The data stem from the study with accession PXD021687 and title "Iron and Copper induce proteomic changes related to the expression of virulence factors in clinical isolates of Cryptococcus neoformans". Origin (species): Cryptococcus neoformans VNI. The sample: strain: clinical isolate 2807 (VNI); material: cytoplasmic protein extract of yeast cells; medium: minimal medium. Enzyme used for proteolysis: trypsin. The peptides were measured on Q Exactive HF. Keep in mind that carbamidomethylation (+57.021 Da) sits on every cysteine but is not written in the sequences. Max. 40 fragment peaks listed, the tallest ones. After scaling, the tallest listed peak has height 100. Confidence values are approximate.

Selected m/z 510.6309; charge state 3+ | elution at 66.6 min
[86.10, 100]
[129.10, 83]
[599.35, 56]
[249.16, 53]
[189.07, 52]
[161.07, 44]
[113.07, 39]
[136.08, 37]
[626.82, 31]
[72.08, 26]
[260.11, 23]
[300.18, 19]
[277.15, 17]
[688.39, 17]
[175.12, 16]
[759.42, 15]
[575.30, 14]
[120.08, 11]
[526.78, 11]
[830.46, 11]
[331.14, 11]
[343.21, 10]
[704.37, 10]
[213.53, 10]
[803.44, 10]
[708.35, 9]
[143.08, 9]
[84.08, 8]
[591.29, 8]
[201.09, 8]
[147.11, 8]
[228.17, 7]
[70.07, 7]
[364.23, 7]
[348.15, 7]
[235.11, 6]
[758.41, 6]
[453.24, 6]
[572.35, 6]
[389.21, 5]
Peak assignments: 86.10 = immonium L/I, 599.35 = y5, 72.08 = immonium V, 300.18 = y5++, 175.12 = y1, 120.08 = immonium F, 704.37 = b6, 803.44 = b7, 84.08 = immonium K-NH3, 591.29 = b5, 70.07 = immonium P, 364.23 = y6++, 389.21 = y3
Hits:
  ARFESIVKPLVDR (99%)
PTMs: none
Formula: C69H116N20O19
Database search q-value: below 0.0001
Species: Cryptococcus neoformans
Neutral mass: 1528.871 Da
Residues the ladder does not order: A1-S5, P9-L10, V11-D12